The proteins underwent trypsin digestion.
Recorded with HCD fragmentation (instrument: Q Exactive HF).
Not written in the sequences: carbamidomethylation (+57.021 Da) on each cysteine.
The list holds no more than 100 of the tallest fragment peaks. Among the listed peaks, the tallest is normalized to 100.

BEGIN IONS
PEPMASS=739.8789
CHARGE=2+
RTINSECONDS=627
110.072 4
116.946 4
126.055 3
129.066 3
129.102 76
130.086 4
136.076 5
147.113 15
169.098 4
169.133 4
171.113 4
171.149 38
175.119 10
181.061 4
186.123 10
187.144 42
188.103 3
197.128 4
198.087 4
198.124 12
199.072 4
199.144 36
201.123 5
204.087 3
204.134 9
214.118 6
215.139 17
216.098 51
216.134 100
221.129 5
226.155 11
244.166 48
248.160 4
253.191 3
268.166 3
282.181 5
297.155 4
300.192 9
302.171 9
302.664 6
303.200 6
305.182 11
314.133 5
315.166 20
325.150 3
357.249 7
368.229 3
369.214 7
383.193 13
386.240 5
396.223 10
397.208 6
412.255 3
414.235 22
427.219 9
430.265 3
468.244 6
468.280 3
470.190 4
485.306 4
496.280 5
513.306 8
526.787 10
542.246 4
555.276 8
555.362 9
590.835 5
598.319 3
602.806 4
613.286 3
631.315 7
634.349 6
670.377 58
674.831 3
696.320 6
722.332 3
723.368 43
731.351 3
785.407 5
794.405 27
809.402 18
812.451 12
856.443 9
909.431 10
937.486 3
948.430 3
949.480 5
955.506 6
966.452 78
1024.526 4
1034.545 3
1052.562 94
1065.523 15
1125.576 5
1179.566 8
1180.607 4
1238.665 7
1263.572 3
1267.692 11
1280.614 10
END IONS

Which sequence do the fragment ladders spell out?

A neutral mass of 1477.743 Da follows from the precursor at m/z 739.8789 with charge 2+.

Reading from the C-terminal end, the y series starts at water plus a proton (19.018):
y1 147.113: +128.095 = K
y3 305.182: +158.069 = possibly A + S, or G + T (order not shown)
y4 468.244: +163.062 = Y
y5 555.276: +87.032 = S
y7 723.368: +168.092 = possibly A + P (order not shown)
y8 794.405: +71.037 = A
y9 909.431: +115.026 = D
y10 966.452: +57.021 = G
y11 1065.523: +99.071 = V
y12 1179.566: +114.043 = N
y13 1280.614: +101.048 = T
From the final y ion to the full peptide (MH+): 198.14 = maybe V + V

Stepping through the b ions from the N-terminus, beginning from a proton (1.007):
b2 199.144: +198.137 = maybe V + V
b3 300.192: +101.048 = T
b4 414.235: +114.043 = N
b5 513.306: +99.071 = V

These steps get as far as [gap 198.137]TNVGDA[gap 168.092]SY[gap 158.069]K, leaving the gaps open.

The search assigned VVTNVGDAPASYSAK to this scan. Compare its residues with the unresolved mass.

198.137 Da is VV, whose residues add up to 198.137.
168.092 Da is PA, whose residues add up to 168.090.
158.069 Da is SA, whose residues add up to 158.069.
Its calculated mass is 1477.741 Da, and the precursor gives 1477.743.

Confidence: 0.99
Fragment assignments: {"y1-H2O+": 129.102, "y1-NH3+": 130.086, "imm Y": 136.076, "y1+": 147.113, "a2+": 171.149, "b2+": 199.144, "y2-NH3+": 201.123, "b3-H2O+": 282.181, "internal VTN-H2O": 297.155, "b3+": 300.192, "y3+": 305.182, "internal VTN": 315.166, "a4+": 386.240, "b4-H2O+": 396.223, "b4-NH3+": 397.208, "b4+": 414.235, "y4+": 468.244, "a5+": 485.306, "b5-NH3+": 496.280, "b5+": 513.306, "y5+": 555.276, "y7+": 723.368, "y8+": 794.405, "y9+": 909.431, "y10+": 966.452, "y11+": 1065.523, "y12+": 1179.566, "y13+": 1280.614}